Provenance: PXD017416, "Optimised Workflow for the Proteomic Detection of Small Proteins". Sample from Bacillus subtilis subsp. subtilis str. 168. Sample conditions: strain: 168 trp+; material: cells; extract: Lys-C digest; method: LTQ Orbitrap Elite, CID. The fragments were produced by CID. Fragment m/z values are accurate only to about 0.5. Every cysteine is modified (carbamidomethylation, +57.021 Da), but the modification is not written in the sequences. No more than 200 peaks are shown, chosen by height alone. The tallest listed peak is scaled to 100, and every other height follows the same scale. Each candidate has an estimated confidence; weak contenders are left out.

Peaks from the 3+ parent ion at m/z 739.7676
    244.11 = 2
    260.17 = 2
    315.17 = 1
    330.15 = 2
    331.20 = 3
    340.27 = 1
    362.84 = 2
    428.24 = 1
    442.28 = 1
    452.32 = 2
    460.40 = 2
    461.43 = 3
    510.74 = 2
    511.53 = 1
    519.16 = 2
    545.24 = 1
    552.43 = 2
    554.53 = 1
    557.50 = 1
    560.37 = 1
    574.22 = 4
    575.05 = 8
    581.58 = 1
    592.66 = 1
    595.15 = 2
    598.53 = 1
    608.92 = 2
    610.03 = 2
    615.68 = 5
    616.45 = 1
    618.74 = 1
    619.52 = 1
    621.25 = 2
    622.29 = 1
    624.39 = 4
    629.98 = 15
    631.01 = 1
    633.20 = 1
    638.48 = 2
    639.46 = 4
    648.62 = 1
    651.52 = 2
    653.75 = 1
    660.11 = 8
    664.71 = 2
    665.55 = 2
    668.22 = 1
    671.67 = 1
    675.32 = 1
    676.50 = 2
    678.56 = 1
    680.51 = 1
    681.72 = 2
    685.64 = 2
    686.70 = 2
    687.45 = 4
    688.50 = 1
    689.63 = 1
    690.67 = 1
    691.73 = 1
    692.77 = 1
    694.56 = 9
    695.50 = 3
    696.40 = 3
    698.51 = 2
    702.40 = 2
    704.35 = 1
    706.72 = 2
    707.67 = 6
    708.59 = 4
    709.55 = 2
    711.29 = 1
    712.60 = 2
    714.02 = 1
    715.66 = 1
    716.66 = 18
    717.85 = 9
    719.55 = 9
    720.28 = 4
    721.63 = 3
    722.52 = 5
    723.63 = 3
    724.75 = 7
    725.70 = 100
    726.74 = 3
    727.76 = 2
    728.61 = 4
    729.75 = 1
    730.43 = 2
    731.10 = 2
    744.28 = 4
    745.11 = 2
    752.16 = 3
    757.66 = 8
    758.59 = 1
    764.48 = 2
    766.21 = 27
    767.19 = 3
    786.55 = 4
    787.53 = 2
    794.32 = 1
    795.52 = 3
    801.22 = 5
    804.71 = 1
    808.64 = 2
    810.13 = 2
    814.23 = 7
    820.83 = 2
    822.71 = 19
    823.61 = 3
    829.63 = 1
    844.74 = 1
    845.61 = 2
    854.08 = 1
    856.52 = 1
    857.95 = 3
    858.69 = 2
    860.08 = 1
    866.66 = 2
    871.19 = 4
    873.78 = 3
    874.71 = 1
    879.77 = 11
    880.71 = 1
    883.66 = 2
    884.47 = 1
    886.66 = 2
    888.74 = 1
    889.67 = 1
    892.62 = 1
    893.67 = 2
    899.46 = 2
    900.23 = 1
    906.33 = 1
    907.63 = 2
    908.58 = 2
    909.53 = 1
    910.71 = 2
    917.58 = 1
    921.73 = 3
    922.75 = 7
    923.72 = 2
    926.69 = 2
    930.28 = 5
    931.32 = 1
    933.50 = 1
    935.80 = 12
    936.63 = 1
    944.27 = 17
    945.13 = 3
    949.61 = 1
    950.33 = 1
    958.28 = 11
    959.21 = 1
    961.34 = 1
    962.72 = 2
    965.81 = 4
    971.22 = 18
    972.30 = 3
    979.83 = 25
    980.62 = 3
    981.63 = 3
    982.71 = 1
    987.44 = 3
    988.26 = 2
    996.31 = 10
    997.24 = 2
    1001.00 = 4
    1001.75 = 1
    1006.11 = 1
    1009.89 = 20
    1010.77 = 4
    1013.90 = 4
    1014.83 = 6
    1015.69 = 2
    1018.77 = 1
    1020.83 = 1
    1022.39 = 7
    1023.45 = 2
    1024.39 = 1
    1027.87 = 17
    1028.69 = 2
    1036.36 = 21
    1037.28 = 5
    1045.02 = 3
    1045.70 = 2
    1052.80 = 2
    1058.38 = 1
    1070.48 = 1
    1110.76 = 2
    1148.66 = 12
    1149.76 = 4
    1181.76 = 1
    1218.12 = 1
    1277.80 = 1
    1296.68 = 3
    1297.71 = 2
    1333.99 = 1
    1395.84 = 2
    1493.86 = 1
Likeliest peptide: [Carbamyl]-RPTIGRPIANAGALVLNEALK (80%)
Peak annotations: 260.17 [y2], 331.20 [y3], 574.22 [y5], 624.39 [b12(2+)], 629.98 [b18(3+)], 660.11 [b13(2+)], 687.45 [y6], 688.50 [y6+i], 716.66 [b14(2+)], 766.21 [b15(2+)], 786.55 [y7], 787.53 [y7+i], 822.71 [b16(2+)], 879.77 [b17(2+)], 899.46 [y8], 910.71 [y18(2+)], 944.27 [b18(2+)], 979.83 [b19(2+)], 1009.89 [y20(2+)], 1036.36 [b20(2+)]